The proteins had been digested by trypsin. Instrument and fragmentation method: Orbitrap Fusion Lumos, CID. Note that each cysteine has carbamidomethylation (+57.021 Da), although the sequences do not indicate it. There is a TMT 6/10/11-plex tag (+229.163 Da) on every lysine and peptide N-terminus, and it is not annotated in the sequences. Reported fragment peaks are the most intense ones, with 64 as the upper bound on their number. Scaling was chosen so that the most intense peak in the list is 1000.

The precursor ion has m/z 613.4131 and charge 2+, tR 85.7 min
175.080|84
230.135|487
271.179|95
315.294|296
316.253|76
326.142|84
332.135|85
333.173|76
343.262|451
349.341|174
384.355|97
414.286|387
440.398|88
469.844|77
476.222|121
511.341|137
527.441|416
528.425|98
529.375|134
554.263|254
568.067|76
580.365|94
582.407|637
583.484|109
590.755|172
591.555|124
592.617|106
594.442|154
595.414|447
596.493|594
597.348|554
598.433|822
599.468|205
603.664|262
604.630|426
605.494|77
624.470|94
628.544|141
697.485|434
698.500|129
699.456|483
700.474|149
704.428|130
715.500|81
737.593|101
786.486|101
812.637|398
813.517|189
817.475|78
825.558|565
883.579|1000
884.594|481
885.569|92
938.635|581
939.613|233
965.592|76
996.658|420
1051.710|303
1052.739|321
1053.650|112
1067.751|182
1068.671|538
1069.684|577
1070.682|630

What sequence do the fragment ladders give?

The precursor's neutral mass is 1224.812 Da, given m/z 613.4131 and charge 2+.

b ladder as read from the N-terminus, with a proton (1.007) as the base:
b1 343.262: +342.255 = L/I with the terminal +229.16
b2 414.286: +71.024 = A
b? 697.485: +283.199 = a stretch that the mass alone does not identify
b? 825.558: +128.073 = Q
b? 938.635: +113.077 = L/I
b? 1051.710: +113.075 = L/I
Gap between the last b ion and the whole peptide (MH+, less water): 156.10 = R

So far the sequence reads LA<283.199>QLLR, with masses in place of the unread parts. Any L could be I.

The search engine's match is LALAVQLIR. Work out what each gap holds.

LAV accounts for the 283.199 gap (calc. 283.190).
Its calculated mass is 1224.812 Da, and the precursor gives 1224.812.

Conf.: 99%
Marked peaks: 699.456 = y(6), 883.579 = y(8) +AL, 343.262 = b(1) +L, 414.286 = b(2) +A, 598.433 = b(4) +LA, 697.485 = b(5) +V, 825.558 = b(6) +Q, 938.635 = b(7) +L, 1051.710 = b(8) +I, 271.179 = y(2)-17, 511.341 = y(4)-18, 698.500 = b(5) isotope, 884.594 = y(8) isotope